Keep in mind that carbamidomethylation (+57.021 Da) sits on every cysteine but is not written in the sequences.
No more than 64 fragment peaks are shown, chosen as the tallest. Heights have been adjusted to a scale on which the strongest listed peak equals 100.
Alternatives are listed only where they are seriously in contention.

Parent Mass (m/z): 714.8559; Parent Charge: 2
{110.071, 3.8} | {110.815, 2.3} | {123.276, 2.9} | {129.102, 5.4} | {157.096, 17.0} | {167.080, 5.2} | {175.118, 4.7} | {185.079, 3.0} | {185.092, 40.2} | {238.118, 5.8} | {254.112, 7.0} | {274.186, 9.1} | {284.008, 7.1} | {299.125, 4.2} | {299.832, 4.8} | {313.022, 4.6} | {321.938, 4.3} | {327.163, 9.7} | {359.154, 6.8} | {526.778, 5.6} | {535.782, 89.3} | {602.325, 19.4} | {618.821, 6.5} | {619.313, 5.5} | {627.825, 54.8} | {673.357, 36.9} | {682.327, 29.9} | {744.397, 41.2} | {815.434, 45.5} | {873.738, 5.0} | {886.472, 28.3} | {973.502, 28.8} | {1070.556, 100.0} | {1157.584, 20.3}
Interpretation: SSPSPSAAAAAQEVR 0.99
Chemical formula: C58H97N19O23
Calculated mass: 1427.7005 Da
Source protein: Cullin-4B (CUL4B, Q13620)
Position in protein: 25-39
Measured neutral mass: 1427.697 Da
Order taken from the database: A11-E13
Fragment annotation: {"157.096": "int SP-CO", "167.080": "int SP-H2O", "175.118": "y1", "185.092": "int SP", "254.112": "b3-H2O", "274.186": "y2", "327.163": "int PSAA", "359.154": "b4", "526.778": "y11-H2O 2+", "535.782": "y11 2+", "602.325": "y5", "618.821": "y13-H2O 2+", "619.313": "y13-NH3 2+", "627.825": "y13 2+", "673.357": "y6", "744.397": "y7", "815.434": "y8", "886.472": "y9", "973.502": "y10", "1070.556": "y11", "1157.584": "y12"}

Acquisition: Taxonomy: Homo sapiens. Frag. method: HCD.